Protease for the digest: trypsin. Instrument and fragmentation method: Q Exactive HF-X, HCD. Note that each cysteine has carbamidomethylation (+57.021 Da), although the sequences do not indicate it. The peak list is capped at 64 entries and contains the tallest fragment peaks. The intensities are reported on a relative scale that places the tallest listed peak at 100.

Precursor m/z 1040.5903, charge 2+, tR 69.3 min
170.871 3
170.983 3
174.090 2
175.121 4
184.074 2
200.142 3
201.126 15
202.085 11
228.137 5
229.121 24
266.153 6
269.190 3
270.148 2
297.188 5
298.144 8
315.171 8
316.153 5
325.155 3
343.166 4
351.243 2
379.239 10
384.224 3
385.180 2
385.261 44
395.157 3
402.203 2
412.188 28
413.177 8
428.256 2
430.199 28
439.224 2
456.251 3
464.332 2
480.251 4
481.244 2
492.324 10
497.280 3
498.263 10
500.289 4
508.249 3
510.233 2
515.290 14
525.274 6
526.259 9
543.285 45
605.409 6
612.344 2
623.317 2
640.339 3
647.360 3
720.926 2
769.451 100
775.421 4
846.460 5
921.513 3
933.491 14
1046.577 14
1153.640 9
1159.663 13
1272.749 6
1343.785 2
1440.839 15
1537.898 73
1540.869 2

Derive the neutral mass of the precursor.
The value is 2079.166 Da, the product of (m/z − 1.00728) and 2.

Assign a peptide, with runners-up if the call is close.
DLSNLPPALIISAQFDPLR
Est. probability: 0.99

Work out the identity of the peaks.
y1 +R (175.121), y3 +PL (385.261), y4 +D (500.289), y5 +F (647.360), y6 +Q (775.421), y7 +A (846.460), y8 +S (933.491), y9 +I (1046.577), y10 +I (1159.663), y11 +L (1272.749), y12 +A (1343.785), y13 +P (1440.839), y13(2+) (720.926), y14 +P (1537.898), y14(2+) (769.451), b2 +DL (229.121), b3 +S (316.153), b4 +N (430.199), b5 +L (543.285), b6 +P (640.339), b9 +PAL (921.513), b3-H2O (298.144), b4-H2O (412.188), b4-NH3 (413.177), b5-H2O (525.274), b5-NH3 (526.259), b6-NH3 (623.317), a2 (201.126), a4 (402.203), a5 (515.290), a6 (612.344), internal SN-CO (174.090), internal SN-H2O (184.074), internal NL-CO (200.142), internal SN (202.085), internal NL (228.137), internal PPA (266.153), internal LSN (315.171), internal LPPA (379.239), internal LSNL (428.256), internal PPALI (492.324), internal PPALII (605.409)